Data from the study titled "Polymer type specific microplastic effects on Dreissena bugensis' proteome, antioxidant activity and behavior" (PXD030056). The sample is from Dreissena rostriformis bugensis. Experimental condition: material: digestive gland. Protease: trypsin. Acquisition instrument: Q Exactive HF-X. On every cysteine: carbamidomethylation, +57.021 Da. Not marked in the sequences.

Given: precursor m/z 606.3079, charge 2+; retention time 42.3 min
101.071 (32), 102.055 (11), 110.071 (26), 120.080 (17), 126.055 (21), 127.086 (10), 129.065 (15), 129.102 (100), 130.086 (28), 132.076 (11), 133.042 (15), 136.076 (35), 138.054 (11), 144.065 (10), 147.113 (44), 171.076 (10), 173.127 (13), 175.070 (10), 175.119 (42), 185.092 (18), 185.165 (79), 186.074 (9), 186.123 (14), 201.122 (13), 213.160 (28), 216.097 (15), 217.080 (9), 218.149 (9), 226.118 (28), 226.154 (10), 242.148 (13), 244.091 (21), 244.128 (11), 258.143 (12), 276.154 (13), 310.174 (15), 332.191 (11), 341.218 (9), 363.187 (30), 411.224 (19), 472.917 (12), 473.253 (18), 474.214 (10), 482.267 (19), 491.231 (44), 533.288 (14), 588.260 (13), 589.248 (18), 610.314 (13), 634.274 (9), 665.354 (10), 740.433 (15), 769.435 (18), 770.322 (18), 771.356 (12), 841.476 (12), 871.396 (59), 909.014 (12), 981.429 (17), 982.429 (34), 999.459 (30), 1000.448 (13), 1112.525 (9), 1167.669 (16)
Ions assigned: 101.071 = imm. Q | 129.102 = y1-H2O | 130.086 = y1-NH3 | 133.042 = imm. C(cam) | 136.076 = imm. Y | 147.113 = y1 | 185.165 = a2 | 213.160 = b2 | 310.174 = y2 | 341.218 = b3 | 411.224 = y3 | 482.267 = y4 | 491.231 = y8-H2O²⁺ | 610.314 = y5 | 871.396 = y7 | 982.429 = y8-NH3 | 999.459 = y8 | 1112.525 = y9
Rank 1: VLQTCQATYK - 99%
Modified residues: only the fixed ones
Calculated monoisotopic mass: 1210.6016 Da
Share of listed intensity explained: 47%
Backbone bonds with an ion: 8 of 9
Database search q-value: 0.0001
Stretches of unproven order: T4-C5